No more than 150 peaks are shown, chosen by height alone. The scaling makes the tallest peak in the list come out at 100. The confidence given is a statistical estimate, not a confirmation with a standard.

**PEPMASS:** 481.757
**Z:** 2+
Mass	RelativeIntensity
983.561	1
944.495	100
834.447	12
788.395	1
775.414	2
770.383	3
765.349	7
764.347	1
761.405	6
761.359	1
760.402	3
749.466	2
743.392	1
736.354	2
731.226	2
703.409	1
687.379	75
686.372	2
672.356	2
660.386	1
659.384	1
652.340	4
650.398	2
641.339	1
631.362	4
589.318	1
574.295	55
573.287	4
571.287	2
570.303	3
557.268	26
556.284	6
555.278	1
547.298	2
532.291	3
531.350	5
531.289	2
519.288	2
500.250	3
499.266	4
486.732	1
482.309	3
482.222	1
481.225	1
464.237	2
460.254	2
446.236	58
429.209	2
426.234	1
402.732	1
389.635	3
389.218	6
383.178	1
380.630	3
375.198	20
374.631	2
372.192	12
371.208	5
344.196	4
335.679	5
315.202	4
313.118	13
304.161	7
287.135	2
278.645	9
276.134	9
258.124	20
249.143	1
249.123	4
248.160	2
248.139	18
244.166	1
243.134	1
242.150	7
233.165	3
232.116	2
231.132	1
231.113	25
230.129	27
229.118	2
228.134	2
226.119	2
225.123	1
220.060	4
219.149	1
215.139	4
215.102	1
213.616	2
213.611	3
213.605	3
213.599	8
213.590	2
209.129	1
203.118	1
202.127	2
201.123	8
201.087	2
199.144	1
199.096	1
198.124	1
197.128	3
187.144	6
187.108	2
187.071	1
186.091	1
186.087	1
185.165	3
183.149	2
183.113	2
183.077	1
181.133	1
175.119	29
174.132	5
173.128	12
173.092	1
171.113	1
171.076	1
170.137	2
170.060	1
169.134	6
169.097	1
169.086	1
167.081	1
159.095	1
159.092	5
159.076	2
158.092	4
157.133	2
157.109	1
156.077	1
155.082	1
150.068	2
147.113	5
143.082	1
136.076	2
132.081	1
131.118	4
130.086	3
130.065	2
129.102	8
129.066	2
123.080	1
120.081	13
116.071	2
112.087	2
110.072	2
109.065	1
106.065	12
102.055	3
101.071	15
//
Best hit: QFLQAAER, 99%
Modifications: none; Formula: C42H67N13O13; Calculated monoisotopic mass: 961.4981 Da; Share of listed intensity explained: 51%; Backbone bonds with an ion: 7 of 7; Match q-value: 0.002; Cleavage: one end was not made by the enzyme
Peak annotations: a1 (101.071), Imm-E (102.055), Imm-R-NH3 (112.087), Imm-F (120.081), int AA (143.082), y1-H2O (157.109), y1-NH3 (158.092), y1-NH3 iso1 (159.095), int AE-CO (173.092), y1 (175.119), int AE-H2O (183.077), int AE (201.087), int LQ (242.150), a2 (248.139), a2 iso1 (249.143), b2-H2O (258.124), b2 (276.134), y5-H2O^2+ (278.645), y2-NH3 (287.135), y2 (304.161), y6-NH3^2+ (335.679), y6^2+ (344.196), b3-H2O (371.208), b3-NH3 (372.192), y3 (375.198), b3 (389.218), y4-NH3 (429.209), y4 (446.236), int FLQA (460.254), b4-H2O (499.266), b4-NH3 (500.250), y5-H2O (556.284), y5-NH3 (557.268), b5-H2O (570.303), b5-NH3 (571.287), y5 (574.295), b6-H2O (641.339), y6 (687.379), a7 (760.402), b7-H2O (770.383), b7 (788.395), y7 (834.447)

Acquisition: Species of origin: Homo sapiens. Conditions of this sample: strain: U2OS; material: cell lysate pull-down (bound fraction); extract: nanotrap immunoprecipitation. Proteolysis: trypsin. The mass spectrometer was Q Exactive HF. Where isotope peaks gave a fragment's charge, it was converted to its singly charged m/z.